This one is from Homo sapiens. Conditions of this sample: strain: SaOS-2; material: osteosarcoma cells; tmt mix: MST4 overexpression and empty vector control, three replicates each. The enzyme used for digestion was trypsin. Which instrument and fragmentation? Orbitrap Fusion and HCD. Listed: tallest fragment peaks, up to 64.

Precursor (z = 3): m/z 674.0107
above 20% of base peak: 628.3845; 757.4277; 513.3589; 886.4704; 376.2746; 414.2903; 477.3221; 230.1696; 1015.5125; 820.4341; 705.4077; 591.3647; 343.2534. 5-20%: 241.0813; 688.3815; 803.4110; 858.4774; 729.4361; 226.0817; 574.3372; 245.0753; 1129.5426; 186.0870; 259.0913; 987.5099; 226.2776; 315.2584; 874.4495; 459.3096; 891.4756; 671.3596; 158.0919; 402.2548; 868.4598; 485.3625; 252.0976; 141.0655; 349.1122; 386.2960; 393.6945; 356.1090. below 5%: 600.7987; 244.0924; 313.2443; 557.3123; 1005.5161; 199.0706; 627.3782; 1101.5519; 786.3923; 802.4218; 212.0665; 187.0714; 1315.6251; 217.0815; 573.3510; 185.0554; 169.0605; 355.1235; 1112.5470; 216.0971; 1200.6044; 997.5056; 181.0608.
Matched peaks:
158.0919: NA-CO internal
186.0870: NA internal
187.0714: AD internal
216.0971: NT internal
217.0815: DE-CO internal
226.0817: EN-H2O internal
230.1696: whole tag
241.0813: EE-H2O internal
244.0924: EN internal
245.0753: DE internal
259.0913: EE internal
315.2584: a1
343.2534: b1
376.2746: y1
386.2960: a2
414.2903: b2
459.3096: y2-H2O
477.3221: y2
485.3625: a3
513.3589: b3
573.3510: y3-H2O
574.3372: y3-NH3
591.3647: y3
628.3845: b4
688.3815: y4-NH3
705.4077: y4
729.4361: a5
757.4277: b5
802.4218: y5-H2O
803.4110: y5-NH3
820.4341: y5
858.4774: a6
868.4598: b6-H2O
874.4495: y6-NH3
886.4704: b6
891.4756: y6
987.5099: y7-H2O
997.5056: b7-H2O
1005.5161: y7
1015.5125: b7
1315.6251: b10
Leading candidate: (tmt)-LAVDEEENADNNTK(tmt) (99%)
Precursor error: -2.9 ppm
Explained intensity: 88%
Backbone bonds with an ion: 13 of 13
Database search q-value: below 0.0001
Protein match: Transferrin receptor protein 1 (TFRC, P02786)
Residues: 40-53
Order taken from the database: none